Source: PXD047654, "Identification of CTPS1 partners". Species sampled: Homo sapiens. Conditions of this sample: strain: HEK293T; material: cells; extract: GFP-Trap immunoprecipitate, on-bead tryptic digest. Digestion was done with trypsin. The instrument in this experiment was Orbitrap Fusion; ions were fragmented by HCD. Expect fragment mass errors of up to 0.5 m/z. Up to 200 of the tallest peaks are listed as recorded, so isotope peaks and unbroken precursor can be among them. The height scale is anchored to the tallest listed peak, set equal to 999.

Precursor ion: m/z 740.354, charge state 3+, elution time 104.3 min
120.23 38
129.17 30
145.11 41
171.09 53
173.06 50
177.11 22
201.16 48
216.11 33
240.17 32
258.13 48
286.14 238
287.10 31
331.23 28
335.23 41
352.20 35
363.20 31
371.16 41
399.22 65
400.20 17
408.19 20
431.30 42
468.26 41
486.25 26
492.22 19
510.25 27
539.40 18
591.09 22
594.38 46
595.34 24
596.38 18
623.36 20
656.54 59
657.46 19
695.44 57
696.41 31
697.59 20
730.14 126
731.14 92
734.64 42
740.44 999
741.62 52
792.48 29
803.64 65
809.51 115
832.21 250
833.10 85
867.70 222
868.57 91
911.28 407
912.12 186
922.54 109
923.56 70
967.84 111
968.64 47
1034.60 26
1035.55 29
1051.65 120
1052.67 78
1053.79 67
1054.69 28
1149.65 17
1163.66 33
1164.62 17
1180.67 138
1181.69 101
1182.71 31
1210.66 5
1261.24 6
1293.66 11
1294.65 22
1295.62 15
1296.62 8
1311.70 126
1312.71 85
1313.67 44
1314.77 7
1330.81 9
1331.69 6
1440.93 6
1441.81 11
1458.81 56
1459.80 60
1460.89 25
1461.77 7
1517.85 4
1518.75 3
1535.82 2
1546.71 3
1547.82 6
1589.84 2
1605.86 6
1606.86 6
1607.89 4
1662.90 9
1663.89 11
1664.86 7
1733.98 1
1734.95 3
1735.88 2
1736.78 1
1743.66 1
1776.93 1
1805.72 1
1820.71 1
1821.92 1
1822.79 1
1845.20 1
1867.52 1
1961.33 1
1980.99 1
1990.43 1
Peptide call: (+42.01)-AGDLSAGFFMEELNTYRQK
Certainty: firm
PTMs: acetylation on the N-terminus | Formula: C98H147N25O32S | Theoretical neutral mass: 2218.0365 Da | Cleavages seen: 15 of 18 | From protein: Interferon-induced, double-stranded RNA-activated protein kinase (EIF2AK2, P19525) | Position in protein: 2-20 | Species: Homo sapiens | Precursor neutral mass: 2218.040 Da
Identified fragments: 431.30 [y3] | 216.11 [y3 2+] | 594.38 [y4] | 695.44 [y5] | 809.51 [y6] | 922.54 [y7] | 1051.65 [y8] | 1180.67 [y9] | 591.09 [y9 2+] | 1311.70 [y10] | 656.54 [y10 2+] | 1458.81 [y11] | 730.14 [y11 2+] | 1605.86 [y12] | 803.64 [y12 2+] | 1662.90 [y13] | 832.21 [y13 2+] | 1733.98 [y14] | 867.70 [y14 2+] | 911.28 [y15 2+] | 967.84 [y16 2+] | 171.09 [b2] | 286.14 [b3] | 399.22 [b4] | 486.25 [b5] | 129.17 [y1-H2O] | 792.48 [y6-NH3] | 1034.60 [y8-NH3] | 1163.66 [y9-NH3] | 1293.66 [y10-H2O] | 1294.65 [y10-NH3] | 1441.81 [y11-NH3] | 468.26 [b5-H2O] | 539.40 [b6-H2O] | 258.13 [a3] | 371.16 [a4] | 734.64 [precursor-H2O 3+] | 120.23 [immonium F] | 400.20 [b4 M+1] | 595.34 [y4 M+1] | 696.41 [y5 M+1] | 923.56 [y7 M+1] | 1052.67 [y8 M+1] | 1164.62 [y9-NH3 M+1] | 1181.69 [y9 M+1] | 1295.62 [y10-NH3 M+1] | 1312.71 [y10 M+1] | 1459.80 [y11 M+1] | 1606.86 [y12 M+1] | 1663.89 [y13 M+1]